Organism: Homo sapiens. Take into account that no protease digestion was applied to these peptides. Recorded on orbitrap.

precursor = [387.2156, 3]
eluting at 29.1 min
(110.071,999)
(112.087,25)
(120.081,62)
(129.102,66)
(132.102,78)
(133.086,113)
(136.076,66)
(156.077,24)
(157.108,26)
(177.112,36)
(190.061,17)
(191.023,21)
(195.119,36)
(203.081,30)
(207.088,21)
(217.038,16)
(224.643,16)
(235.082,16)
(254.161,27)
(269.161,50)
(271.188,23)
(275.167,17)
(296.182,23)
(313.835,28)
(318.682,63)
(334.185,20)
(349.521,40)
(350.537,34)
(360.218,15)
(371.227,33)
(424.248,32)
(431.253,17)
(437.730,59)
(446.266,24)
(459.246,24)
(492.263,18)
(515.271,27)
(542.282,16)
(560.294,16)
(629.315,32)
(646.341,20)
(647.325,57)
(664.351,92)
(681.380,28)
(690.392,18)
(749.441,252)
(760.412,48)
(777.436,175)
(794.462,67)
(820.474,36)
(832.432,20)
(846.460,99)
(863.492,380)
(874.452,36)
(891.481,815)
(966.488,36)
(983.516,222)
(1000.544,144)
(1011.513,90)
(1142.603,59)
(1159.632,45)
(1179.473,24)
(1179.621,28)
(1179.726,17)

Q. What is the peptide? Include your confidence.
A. RRYTSLNHL (0.99)

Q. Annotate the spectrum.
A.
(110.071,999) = imm(H)
(112.087,25) = imm(R-NH3)
(120.081,62) = ?
(129.102,66) = ?
(132.102,78) = y_1
(133.086,113) = ?
(136.076,66) = imm(Y)
(156.077,24) = ?
(157.108,26) = b_2(2+)
(177.112,36) = ?
(190.061,17) = ?
(191.023,21) = ?
(195.119,36) = ?
(203.081,30) = ?
(207.088,21) = ?
(217.038,16) = ?
(224.643,16) = ?
(235.082,16) = ?
(254.161,27) = ?
(269.161,50) = y_2
(271.188,23) = ?
(275.167,17) = ?
(296.182,23) = b_2-NH3
(313.835,28) = ?
(318.682,63) = ?
(334.185,20) = ?
(349.521,40) = ?
(350.537,34) = ?
(360.218,15) = ?
(371.227,33) = ?
(424.248,32) = ?
(431.253,17) = ?
(437.730,59) = b_7-NH3(2+)
(446.266,24) = ?
(459.246,24) = b_3-NH3
(492.263,18) = ?
(515.271,27) = ?
(542.282,16) = ?
(560.294,16) = b_4-NH3
(629.315,32) = ?
(646.341,20) = b_5-H2O
(647.325,57) = b_5-NH3
(664.351,92) = b_5
(681.380,28) = ?
(690.392,18) = ?
(749.441,252) = a_6
(760.412,48) = b_6-NH3
(777.436,175) = b_6
(794.462,67) = ?
(820.474,36) = ?
(832.432,20) = ?
(846.460,99) = ?
(863.492,380) = ?
(874.452,36) = b_7-NH3
(891.481,815) = b_7
(966.488,36) = ?
(983.516,222) = ?
(1000.544,144) = ?
(1011.513,90) = b_8-NH3
(1142.603,59) = ?
(1159.632,45) = p
(1179.473,24) = ?
(1179.621,28) = ?
(1179.726,17) = ?

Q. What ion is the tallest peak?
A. The annotation at m/z 110.071 is imm(H), which stands for the immonium ion of histidine.

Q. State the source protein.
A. DNA-binding protein RFX2 (RFX2, P48378), residues 512 to 520 (other genes whose proteins hold it: 2).

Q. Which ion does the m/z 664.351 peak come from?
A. m/z 664.351 is identified as b_5, representing the first 5 residues (RRYTS), charge 1+.

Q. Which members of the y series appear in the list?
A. y1 and y2.